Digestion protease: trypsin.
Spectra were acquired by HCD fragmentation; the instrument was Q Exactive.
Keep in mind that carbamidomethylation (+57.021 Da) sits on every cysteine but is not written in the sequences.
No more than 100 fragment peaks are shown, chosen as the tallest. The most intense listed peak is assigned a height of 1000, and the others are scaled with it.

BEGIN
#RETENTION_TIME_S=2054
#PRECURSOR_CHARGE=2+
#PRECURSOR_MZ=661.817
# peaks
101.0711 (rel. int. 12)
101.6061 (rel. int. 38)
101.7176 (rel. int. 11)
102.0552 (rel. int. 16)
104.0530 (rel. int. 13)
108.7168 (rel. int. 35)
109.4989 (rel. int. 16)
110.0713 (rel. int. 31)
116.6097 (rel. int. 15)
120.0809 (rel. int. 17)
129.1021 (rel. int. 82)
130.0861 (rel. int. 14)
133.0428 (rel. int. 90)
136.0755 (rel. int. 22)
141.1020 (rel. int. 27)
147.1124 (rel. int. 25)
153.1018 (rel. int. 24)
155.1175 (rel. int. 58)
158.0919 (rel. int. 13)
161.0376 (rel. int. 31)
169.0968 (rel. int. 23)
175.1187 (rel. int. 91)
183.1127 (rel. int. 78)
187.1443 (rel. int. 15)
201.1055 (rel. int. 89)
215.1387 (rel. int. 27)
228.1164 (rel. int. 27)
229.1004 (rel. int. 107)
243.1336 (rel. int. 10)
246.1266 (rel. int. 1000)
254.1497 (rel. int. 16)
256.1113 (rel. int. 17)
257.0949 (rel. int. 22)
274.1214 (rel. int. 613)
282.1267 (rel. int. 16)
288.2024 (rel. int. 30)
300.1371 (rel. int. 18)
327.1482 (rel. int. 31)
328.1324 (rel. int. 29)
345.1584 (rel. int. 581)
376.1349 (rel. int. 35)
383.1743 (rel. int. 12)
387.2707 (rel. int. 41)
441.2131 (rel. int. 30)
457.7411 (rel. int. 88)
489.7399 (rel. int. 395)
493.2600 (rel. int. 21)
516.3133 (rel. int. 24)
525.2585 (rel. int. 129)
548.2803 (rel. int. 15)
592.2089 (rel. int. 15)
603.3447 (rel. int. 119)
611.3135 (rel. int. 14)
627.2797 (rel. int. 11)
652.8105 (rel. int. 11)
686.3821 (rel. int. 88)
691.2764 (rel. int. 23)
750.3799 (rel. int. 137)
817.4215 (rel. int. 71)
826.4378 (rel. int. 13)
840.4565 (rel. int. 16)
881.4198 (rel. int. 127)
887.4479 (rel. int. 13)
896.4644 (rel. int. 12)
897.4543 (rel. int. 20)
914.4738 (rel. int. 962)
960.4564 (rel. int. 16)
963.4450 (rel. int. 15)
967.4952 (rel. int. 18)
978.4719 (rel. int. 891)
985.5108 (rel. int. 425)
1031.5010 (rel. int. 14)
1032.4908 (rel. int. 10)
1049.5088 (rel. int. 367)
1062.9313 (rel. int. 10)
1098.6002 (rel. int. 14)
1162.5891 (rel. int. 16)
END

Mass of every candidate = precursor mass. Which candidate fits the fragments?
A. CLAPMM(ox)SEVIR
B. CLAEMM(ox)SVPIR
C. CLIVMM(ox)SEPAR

The peptide is CLAPMM(ox)SEVIR (A).

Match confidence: 0.99
Matched peaks: 175.1187 y1, 288.2024 y2, 387.2707 y3, 516.3133 y4, 603.3447 y5, 750.3799 y6, 881.4198 y7, 441.2131 y7++, 978.4719 y8, 489.7399 y8++, 1049.5088 y9, 525.2585 y9++, 1162.5891 y10, 274.1214 b2, 345.1584 b3, 158.0919 y1-NH3, 686.3821 y6-CH4SO, 817.4215 y7-CH4SO, 914.4738 y8-CH4SO, 960.4564 y8-H2O, 457.7411 y8-CH4SO++, 985.5108 y9-CH4SO, 1031.5010 y9-H2O, 1032.4908 y9-NH3, 493.2600 y9-CH4SO++, 1098.6002 y10-CH4SO, 256.1113 b2-H2O, 327.1482 b3-H2O, 133.0428 a1, 246.1266 a2, 652.8105 precursor-H2O++, 141.1020 int. AP-CO, 169.0968 int. AP, 201.1055 int. PM-CO, 229.1004 int. PM, 300.1371 int. APM, 376.1349 int. PMM(ox), 592.2089 int. PMM(ox)SE, 691.2764 int. PMM(ox)SEV, 102.0552 immonium E, 104.0530 immonium M